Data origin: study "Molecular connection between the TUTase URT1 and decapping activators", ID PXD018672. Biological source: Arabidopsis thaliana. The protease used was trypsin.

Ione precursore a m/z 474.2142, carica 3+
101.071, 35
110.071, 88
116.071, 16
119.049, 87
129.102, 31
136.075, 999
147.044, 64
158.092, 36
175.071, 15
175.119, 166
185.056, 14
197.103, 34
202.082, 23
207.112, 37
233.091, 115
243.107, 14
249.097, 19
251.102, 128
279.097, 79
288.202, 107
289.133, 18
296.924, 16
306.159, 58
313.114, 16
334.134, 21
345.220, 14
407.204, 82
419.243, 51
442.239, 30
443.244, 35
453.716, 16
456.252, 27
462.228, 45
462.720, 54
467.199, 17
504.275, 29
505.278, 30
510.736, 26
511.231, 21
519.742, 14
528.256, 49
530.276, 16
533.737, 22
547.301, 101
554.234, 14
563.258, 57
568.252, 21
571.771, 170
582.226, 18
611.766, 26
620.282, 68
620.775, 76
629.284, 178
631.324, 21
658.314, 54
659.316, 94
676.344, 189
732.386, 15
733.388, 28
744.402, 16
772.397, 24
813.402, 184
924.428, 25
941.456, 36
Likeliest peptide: YDSNQHEQLMR
Estimated confidence: 99%
PTMs: none; Molecular formula: C58H89N19O21S; Monoisotopic mass: 1419.6201 Da; Precursor error: +0.5 ppm; Share of listed intensity explained: 74%; Backbone bonds with an ion: 10 of 10
Assigned peaks: imm Q (101.071), imm H (110.071), imm Y (136.075), y1-NH3 (158.092), y1 (175.119), internal SN (202.082), internal NQ (243.107), a2 (251.102), b2 (279.097), y2-NH3 (289.133), y2 (306.159), y6²⁺ (407.204), y3 (419.243), y7-H2O²⁺ (462.228), y7-NH3²⁺ (462.720), internal SNQH (467.199), y8-NH3²⁺ (519.742), y8²⁺ (528.256), y4-NH3 (530.276), y4 (547.301), y9-NH3²⁺ (563.258), y9²⁺ (571.771), y10-H2O²⁺ (620.282), y10-NH3²⁺ (620.775), y10²⁺ (629.284), y5-NH3 (659.316), y5 (676.344), y6 (813.402), y7-NH3 (924.428), y7 (941.456)